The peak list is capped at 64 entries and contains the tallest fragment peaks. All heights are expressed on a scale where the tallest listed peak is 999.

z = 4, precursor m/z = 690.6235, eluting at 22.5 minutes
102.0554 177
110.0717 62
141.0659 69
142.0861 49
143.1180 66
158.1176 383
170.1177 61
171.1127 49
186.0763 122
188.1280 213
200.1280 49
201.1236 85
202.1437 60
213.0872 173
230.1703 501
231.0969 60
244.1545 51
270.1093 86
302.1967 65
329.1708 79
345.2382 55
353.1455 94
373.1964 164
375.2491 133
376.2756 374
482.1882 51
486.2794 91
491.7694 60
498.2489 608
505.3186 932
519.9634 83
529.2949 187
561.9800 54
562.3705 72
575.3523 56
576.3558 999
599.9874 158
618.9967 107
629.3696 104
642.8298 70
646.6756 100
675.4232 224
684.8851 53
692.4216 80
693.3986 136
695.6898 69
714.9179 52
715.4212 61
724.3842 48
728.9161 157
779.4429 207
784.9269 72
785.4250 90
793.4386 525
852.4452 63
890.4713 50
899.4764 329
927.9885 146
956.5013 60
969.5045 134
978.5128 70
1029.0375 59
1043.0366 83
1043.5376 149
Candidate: unassigned

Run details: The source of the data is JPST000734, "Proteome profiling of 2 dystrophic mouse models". The origin of the sample is Mus musculus. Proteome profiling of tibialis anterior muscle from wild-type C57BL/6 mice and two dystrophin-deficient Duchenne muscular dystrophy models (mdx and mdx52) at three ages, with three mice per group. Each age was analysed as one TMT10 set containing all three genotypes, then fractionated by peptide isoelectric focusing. The sample: strain: C57BL/6 background; material: tibialis anterior muscle; health: mixed: healthy and Duchenne muscular dystrophy models; multiplexed genotypes: wild type, mdx, mdx52 (3 mice each); fraction: IEF fraction 59. The protein sample was treated with trypsin for digestion. Acquisition: HCD on Q Exactive.